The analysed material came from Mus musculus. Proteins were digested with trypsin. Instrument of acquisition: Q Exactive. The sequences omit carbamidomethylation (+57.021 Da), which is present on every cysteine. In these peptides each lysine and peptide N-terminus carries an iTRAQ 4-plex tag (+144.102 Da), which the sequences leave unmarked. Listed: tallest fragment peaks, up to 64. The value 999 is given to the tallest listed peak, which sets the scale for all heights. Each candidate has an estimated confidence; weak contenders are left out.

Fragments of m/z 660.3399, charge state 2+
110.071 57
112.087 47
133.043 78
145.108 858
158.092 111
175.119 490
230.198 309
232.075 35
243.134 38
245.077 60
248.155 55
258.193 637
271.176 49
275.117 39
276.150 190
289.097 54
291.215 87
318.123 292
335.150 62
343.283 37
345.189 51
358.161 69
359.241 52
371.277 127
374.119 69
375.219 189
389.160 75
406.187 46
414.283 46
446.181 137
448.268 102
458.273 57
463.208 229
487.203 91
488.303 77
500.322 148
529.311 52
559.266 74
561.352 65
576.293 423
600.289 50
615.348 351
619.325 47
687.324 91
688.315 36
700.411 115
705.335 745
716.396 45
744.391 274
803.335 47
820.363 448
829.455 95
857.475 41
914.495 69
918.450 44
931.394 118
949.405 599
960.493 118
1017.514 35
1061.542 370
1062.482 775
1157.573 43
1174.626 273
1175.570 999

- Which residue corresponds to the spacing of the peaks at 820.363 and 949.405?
  Gap: 129.042 | Match: glutamate (E) | Residue mass: 129.043

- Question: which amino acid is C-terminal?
  Residue: arginine (R).

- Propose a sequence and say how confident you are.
  LIEDEIGACR (very strong, 99%)

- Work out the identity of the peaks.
  175.119 -> y_1, 335.150 -> y_2, 406.187 -> y_3, 463.208 -> y_4, 576.293 -> y_5, 705.335 -> y_6, 820.363 -> y_7, 949.405 -> y_8, 1062.482 -> y_9, 258.193 -> b_1, 371.277 -> b_2, 500.322 -> b_3, 615.348 -> b_4, 744.391 -> b_5, 857.475 -> b_6, 914.495 -> b_7, 158.092 -> y_1-NH3, 318.123 -> y_2-NH3, 389.160 -> y_3-NH3, 446.181 -> y_4-NH3, 559.266 -> y_5-NH3, 687.324 -> y_6-H2O, 688.315 -> y_6-NH3, 803.335 -> y_7-NH3, 931.394 -> y_8-H2O, 230.198 -> a_1, 343.283 -> a_2, 716.396 -> a_5, 232.075 -> internal AC, 243.134 -> internal IE, 245.077 -> internal ED, 289.097 -> internal GAC, 358.161 -> internal IED, 374.119 -> internal EDE, 487.203 -> internal IEDE, 112.087 -> R-NH3 immonium, 133.043 -> C(cam) immonium, 145.108 -> tag ion